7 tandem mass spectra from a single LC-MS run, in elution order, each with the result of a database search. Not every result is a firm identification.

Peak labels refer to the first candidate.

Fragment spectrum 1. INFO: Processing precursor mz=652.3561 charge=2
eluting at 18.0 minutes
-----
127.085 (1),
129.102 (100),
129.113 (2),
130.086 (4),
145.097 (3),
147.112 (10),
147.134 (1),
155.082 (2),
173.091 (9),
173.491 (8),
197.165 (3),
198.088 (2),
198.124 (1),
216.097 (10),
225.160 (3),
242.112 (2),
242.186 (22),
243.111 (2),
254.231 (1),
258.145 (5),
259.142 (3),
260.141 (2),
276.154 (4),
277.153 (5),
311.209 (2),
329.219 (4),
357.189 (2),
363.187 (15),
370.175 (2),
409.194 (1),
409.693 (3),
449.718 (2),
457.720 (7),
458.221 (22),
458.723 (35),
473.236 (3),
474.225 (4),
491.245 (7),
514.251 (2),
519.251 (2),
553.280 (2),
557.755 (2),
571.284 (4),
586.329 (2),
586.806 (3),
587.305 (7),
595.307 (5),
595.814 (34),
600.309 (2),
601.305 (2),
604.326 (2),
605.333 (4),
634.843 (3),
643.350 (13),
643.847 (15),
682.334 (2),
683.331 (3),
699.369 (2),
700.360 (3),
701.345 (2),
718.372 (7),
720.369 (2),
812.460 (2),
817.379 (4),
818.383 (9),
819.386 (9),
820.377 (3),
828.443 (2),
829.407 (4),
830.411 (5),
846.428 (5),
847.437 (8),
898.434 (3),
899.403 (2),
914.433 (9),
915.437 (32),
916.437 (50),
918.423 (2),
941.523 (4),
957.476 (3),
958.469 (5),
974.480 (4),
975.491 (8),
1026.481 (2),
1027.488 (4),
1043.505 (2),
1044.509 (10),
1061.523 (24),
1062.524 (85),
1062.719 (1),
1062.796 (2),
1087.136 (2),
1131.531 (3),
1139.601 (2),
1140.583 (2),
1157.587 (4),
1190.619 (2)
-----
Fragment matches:
- y1, 147.112
- y2, 276.154
- y3, 363.187
- y4, 491.245
- y5, 604.326
- y6, 718.372
- y7, 846.428
- y8, 974.480
- y9, 1061.523
- y10(2+), 595.307
- b2, 242.186
- b3, 329.219
- b6, 699.369
- b7, 812.460
- y1-18, 129.102
- y1-17, 130.086
- y2-18, 258.145
- y4-18, 473.236
- y5-17, 587.305
- y6-18, 700.360
- y6-17, 701.345
- y7-17, 829.407
- y9-18, 1043.505
- b2-17, 225.160
- b3-18, 311.209
- internal-LQSE, 458.221
- y10(2+) 13C, 595.814
- y5 13C, 605.333
- y7-17 13C, 830.411
- y7 13C, 847.437
- y8 13C, 975.491
- y9-18 13C, 1044.509
- y9 13C, 1062.524
Plausible peptides:
1) LKSQQNLQSEK at M+1, 0.99

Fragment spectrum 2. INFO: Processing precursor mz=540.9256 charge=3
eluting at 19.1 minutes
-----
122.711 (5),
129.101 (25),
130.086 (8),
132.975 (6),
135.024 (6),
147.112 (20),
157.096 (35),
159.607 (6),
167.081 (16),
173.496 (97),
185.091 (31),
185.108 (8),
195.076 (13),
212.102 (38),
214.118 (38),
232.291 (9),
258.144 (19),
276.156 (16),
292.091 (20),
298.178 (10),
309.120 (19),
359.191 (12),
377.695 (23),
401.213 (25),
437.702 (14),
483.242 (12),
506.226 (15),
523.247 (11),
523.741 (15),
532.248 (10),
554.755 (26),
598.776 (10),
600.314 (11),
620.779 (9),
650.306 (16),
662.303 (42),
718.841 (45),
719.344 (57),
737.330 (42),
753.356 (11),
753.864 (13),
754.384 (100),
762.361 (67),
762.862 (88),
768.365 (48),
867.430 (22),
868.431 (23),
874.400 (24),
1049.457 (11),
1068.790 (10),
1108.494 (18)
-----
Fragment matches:
- y1, 147.112
- y2, 276.156
- y6, 650.306
- y7, 737.330
- y8, 874.400
- y8(2+), 437.702
- y9(2+), 506.226
- y10, 1108.494
- y10(2+), 554.755
- y13(2+), 662.303
- y14(2+), 718.841
- y15(2+), 762.361
- b2, 185.091
- b3, 298.178
- y1-18, 129.101
- y1-17, 130.086
- y2-18, 258.144
- y15-18(2+), 753.356
- b2-18, 167.081
- a2, 157.096
- y14(2+) 13C, 719.344
- y15-18(2+) 13C, 753.864
- y15(2+) 13C, 762.862
Plausible peptides:
1) PSLGASPHHSSTGEEK, 0.99

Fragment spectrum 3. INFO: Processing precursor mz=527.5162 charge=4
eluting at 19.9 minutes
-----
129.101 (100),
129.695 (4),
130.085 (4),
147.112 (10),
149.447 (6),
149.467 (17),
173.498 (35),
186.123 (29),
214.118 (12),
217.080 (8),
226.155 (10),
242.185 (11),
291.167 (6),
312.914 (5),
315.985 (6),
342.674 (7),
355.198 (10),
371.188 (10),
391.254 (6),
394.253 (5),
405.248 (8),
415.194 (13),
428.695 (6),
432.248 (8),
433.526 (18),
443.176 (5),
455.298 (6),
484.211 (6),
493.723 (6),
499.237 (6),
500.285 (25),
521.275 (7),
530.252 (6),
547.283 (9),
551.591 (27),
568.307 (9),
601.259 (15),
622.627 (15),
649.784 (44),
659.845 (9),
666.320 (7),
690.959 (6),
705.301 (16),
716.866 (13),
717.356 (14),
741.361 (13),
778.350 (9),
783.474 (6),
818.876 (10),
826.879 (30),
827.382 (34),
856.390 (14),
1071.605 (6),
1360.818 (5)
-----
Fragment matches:
- y1, 147.112
- y3, 291.167
- y5, 547.283
- y6(2+), 342.674
- y7, 741.361
- y7(2+), 371.188
- y8, 856.390
- y8(2+), 428.695
- y11(2+), 601.259
- y12(2+), 649.784
- y12(3+), 433.526
- y14(2+), 778.350
- y15(2+), 826.879
- y15(3+), 551.591
- y17(3+), 622.627
- b2, 242.185
- b4, 455.298
- b7(2+), 405.248
- y1-18, 129.101
- y1-17, 130.085
- y5-17, 530.252
- y9-18(2+), 484.211
- y13-18(2+), 705.301
- internal-NV-28, 186.123
- internal-NV, 214.118
- internal-SE, 217.080
- internal-PK, 226.155
- internal-PKE, 355.198
- internal-EPSE, 443.176
- y15(2+) 13C, 827.382
Plausible peptides:
1) LKNVPKEPSEEN[+0.9840]GHQQGSK, 0.99

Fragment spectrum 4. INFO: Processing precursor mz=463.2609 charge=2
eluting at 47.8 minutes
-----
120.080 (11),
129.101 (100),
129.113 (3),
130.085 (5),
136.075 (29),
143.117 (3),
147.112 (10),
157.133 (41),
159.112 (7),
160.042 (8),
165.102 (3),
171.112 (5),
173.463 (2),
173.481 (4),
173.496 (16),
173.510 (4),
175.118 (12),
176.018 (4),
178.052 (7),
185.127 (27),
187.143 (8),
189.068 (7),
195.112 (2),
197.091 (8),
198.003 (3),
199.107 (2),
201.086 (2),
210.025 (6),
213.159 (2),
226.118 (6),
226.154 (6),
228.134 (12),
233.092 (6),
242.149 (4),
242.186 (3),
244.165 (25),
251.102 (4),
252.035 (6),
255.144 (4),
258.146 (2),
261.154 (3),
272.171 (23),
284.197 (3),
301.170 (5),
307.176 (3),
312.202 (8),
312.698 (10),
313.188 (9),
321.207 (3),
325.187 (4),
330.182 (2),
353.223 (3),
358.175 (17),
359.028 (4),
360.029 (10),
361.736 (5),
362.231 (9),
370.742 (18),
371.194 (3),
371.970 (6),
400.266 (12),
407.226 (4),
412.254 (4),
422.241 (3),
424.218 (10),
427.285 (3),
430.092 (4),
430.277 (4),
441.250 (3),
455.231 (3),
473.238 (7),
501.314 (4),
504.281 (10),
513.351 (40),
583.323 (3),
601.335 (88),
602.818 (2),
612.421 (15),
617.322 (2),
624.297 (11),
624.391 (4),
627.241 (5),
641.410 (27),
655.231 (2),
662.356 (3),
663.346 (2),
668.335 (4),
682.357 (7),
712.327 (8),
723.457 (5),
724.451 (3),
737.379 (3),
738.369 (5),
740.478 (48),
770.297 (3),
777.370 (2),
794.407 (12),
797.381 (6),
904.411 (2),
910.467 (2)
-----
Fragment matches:
- y1, 147.112
- y2, 244.165
- y3, 407.226
- y4, 504.281
- y5, 601.335
- y5(2+), 301.170
- b2, 197.091
- b3, 325.187
- b4, 422.241
- b6, 682.357
- y1-18, 129.101
- y1-17, 130.085
- y2-18, 226.154
- b3-18, 307.176
- internal-PPY, 358.175
- internal-PPYP, 455.231
- immonium Y, 136.075
Plausible peptides:
1) VN[-17.0265]KPPYPK, 0.75

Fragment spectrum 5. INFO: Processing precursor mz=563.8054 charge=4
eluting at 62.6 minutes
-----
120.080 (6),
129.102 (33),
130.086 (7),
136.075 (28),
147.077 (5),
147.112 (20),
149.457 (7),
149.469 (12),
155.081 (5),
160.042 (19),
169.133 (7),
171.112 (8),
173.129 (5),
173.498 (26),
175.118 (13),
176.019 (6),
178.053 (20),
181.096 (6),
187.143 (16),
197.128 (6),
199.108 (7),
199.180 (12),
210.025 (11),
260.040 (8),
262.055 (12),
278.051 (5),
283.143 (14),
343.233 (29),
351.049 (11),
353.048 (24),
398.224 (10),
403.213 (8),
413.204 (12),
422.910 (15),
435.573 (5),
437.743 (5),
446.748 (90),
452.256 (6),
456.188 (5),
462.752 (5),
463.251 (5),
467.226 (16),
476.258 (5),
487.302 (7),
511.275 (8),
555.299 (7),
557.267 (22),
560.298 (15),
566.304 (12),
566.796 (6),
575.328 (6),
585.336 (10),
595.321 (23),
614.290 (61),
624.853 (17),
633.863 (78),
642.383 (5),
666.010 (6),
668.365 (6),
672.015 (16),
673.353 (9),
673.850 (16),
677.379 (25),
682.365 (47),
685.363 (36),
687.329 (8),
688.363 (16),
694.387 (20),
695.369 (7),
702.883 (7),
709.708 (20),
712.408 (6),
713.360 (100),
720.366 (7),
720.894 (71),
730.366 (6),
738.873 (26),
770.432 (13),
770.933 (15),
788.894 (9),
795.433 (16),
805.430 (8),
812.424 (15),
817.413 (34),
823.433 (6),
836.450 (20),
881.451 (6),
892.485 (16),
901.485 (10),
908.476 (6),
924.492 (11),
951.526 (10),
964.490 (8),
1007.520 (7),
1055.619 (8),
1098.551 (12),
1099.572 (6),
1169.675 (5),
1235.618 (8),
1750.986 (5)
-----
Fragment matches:
- y1, 147.112
- y3, 343.233
- y10, 1055.619
- y11, 1169.675
- y11(2+), 585.336
- y12(2+), 633.863
- y12(3+), 422.910
- y13(2+), 677.379
- y14(2+), 720.894
- y15(2+), 770.432
- b5, 557.267
- b6, 614.290
- b7, 713.360
- b8, 812.424
- y1-18, 129.102
- y1-17, 130.086
- y12-18(2+), 624.853
- y13-18(2+), 668.365
- b9-18, 881.451
- a7, 685.363
- y15(2+) 13C, 770.933
Plausible peptides:
1) RPTSN[+0.9840]GVVSSPNSTSRPALPVK, 0.85

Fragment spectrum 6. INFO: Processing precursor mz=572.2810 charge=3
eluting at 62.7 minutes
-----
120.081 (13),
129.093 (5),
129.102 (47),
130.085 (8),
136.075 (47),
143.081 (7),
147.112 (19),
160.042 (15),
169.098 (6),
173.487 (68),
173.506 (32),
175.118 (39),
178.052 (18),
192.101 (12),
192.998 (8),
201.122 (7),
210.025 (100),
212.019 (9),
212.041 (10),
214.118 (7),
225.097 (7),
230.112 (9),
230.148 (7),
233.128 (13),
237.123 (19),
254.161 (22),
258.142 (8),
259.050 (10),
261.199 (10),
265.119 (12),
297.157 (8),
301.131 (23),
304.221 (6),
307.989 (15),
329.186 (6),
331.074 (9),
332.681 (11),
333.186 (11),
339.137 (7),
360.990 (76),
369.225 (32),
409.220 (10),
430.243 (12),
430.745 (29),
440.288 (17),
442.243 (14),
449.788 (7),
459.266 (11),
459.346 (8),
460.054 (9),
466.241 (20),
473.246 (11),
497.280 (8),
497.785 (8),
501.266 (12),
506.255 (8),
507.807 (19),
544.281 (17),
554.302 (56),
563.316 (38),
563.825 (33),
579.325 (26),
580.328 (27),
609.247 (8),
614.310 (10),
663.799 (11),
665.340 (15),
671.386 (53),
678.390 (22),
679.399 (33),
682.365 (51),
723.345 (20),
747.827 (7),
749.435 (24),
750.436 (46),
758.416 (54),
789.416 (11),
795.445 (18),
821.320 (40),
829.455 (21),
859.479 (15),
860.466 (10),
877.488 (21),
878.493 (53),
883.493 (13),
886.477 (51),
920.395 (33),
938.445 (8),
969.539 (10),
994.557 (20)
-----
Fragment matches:
- y1, 175.118
- y3, 369.225
- y4, 497.280
- y5, 554.302
- y6, 682.365
- y7, 795.445
- b2, 254.161
- b4, 442.243
- b5, 609.247
- b7, 821.320
- b8, 920.395
- y6-17, 665.340
- y8-17, 877.488
- b7-98, 723.345
Plausible peptides:
1) RPSTS[+79.9663]PDVLQGQPPR, 0.95

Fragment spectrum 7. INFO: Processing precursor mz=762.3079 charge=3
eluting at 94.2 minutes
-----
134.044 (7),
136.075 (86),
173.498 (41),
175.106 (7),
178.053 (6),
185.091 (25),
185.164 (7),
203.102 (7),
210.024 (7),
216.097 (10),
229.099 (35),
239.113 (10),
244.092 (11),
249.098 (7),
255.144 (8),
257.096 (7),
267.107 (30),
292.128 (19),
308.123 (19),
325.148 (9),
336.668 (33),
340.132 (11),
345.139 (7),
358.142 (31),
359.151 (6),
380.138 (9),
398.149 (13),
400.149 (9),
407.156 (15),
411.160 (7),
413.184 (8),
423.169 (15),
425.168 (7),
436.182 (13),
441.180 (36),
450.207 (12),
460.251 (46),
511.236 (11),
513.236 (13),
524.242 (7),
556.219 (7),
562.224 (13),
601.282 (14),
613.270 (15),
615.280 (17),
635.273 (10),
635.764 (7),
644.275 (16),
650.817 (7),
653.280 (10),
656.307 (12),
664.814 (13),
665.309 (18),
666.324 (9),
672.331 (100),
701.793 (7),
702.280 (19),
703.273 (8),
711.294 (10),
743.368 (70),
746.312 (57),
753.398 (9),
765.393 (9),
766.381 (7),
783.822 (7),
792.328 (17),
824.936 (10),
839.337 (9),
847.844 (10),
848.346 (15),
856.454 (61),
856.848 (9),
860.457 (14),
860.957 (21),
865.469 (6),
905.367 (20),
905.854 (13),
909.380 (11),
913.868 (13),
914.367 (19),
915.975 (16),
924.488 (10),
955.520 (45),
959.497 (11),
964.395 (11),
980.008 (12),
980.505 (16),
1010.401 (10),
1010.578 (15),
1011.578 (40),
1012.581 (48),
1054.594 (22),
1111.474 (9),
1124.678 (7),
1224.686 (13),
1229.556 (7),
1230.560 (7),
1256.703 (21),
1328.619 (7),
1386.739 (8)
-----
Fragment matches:
- y1, 134.044
- y3, 425.168
- y4, 562.224
- y6, 746.312
- y7, 909.380
- y9, 1111.474
- y11(2+), 653.280
- y13(2+), 792.328
- y14(2+), 856.848
- y15(2+), 913.868
- y16(2+), 964.395
- b2, 257.096
- b3, 358.142
- b6, 702.280
- y3-18, 407.156
- y11-18(2+), 644.275
- y12-18(2+), 701.793
- y13-17(2+), 783.822
- y14-18(2+), 847.844
- y14-17(2+), 848.346
- y15-17(2+), 905.367
- b3-18, 340.132
- b4-18, 441.180
- a2, 229.099
- internal-TNE, 345.139
- internal-DGHT, 411.160
- internal-PSHQY, 613.270
- immonium Y, 136.075
- y15(2+) 13C, 914.367
Plausible peptides:
1) C[+39.9949]LTTNEYDGHTTYPSHQYD, 0.75

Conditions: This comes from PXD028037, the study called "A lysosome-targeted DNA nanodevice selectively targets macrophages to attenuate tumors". Sample species: Mus musculus. The digestion used trypsin. For these measurements the instrument was Orbitrap Fusion Lumos and fragmentation was done by HCD.